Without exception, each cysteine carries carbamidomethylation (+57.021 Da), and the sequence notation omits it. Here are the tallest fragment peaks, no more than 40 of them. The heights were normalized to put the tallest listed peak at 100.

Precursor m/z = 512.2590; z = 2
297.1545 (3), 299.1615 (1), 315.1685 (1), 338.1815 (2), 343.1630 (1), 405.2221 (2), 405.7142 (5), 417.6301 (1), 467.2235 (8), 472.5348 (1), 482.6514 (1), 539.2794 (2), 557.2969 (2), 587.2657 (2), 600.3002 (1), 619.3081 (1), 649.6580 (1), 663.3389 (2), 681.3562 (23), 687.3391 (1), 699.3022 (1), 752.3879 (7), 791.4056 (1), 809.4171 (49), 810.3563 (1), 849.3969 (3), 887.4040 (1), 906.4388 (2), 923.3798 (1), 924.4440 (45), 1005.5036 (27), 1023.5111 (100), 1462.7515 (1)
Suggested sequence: VDGAK[hydroxyisobutyryl]EYR (fairly high)
Modifications: hydroxyisobutyrylation on K5; Calculated monoisotopic mass: 1022.5033 Da; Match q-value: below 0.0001; Precursor neutral mass: 1022.503 Da; Order not fixed by the main ion series: none
Peak labels: 338.1815 y2 +YR | 467.2235 y3 +E | 681.3562 y4 +K[hydroxyisobutyryl] | 752.3879 y5 +A | 809.4171 y6 +G | 924.4440 y7 +D | 343.1630 b4 | 557.2969 b5 +K[hydroxyisobutyryl] | 849.3969 b7 +EY | 663.3389 y4-H2O | 791.4056 y6-H2O | 906.4388 y7-H2O | 539.2794 b5-H2O | 315.1685 a4 | 1023.5111 p

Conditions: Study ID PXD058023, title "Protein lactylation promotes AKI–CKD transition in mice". The sample derives from Mus musculus. The sample: material: kidney. The peptides result from digestion with trypsin. Tandem mass spectra were obtained on timsTOF Pro. The software merged each recognised isotope cluster into one peak at charge 1.